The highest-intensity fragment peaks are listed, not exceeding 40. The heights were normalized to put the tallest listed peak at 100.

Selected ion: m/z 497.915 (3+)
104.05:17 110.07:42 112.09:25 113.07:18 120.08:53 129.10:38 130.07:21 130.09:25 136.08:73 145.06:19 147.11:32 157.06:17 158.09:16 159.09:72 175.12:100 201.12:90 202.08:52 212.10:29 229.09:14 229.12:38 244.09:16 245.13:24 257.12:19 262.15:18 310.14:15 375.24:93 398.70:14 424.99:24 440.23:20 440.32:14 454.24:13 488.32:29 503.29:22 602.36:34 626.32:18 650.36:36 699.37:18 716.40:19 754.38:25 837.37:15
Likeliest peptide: SGGMSNELNNIISR (secure, 99%)
Modified residues: none; Molecular formula: C59H102N20O23S; Calculated monoisotopic mass: 1490.7147 Da; Matched intensity: 36%; Bond coverage: 8 of 13; From protein: ATP-citrate synthase (ACLY, P53396); Position in protein: 663-676; Protein's organism: Homo sapiens; Precursor neutral mass: 1490.723 Da
Interpreted peaks: 175.12 -> y1, 375.24 -> y3, 202.08 -> b3, 602.36 -> y5, 488.32 -> y4, 112.09 -> R-NH3 immonium, 245.13 -> y2-NH3, 145.06 -> b2, 716.40 -> y6, 262.15 -> y2, 699.37 -> y6-NH3, 104.05 -> M immonium, 158.09 -> y1-NH3

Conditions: The sample comes from Homo sapiens. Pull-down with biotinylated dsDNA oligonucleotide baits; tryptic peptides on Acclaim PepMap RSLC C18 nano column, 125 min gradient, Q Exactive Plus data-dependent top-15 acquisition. Protease: trypsin. Fragmented by HCD.